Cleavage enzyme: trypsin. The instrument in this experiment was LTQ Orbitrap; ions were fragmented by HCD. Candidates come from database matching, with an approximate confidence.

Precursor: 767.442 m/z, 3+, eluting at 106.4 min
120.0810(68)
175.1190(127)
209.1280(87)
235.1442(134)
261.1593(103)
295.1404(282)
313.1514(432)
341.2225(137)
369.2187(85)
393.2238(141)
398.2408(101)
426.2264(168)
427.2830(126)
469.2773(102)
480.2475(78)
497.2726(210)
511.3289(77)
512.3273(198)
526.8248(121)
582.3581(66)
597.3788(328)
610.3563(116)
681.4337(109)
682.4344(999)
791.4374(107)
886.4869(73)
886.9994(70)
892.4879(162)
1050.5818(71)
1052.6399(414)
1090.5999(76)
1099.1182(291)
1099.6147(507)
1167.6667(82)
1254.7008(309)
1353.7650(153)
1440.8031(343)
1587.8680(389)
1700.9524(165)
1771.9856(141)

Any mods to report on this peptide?
Yes. To report: a deuterated dimethyl label on the N-terminus and a deuterated dimethyl label on K13.

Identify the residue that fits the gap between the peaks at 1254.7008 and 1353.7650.
For a gap of 99.0642, the match is valine (V), with residue mass 99.0684.

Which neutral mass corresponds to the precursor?
(m/z − 1.00728) × 3 = 2299.304 Da.

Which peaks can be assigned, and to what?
{"F immonium": 120.0810, "y_1": 175.1190, "internal-LF": 261.1593, "internal-PSQ-H2O": 295.1404, "internal-PSQ": 313.1514, "y_3": 393.2238, "internal-PSQLA": 497.2726, "y_9++": 526.8248, "b_6-H2O": 582.3581, "internal-PSQLAL": 610.3563, "y_7": 791.4374, "y_8": 892.4879, "y_19++": 1050.5818, "y_9": 1052.6399, "y_20-NH3++": 1090.5999, "y_20++": 1099.1182, "y_20++ 13C": 1099.6147, "y_10": 1167.6667, "y_11": 1254.7008, "y_12": 1353.7650, "y_13": 1440.8031, "y_14": 1587.8680, "y_15": 1700.9524, "y_16": 1771.9856}

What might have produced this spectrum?
(+32.06)-APSQLALFSVSDK(+32.06)TGLVEFAR (90%)

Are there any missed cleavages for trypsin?
No missed sites.

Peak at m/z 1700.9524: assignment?
m/z 1700.9524, ion y_15, the last 15 residues (LFSVSDKTGLVEFAR), charge 1+.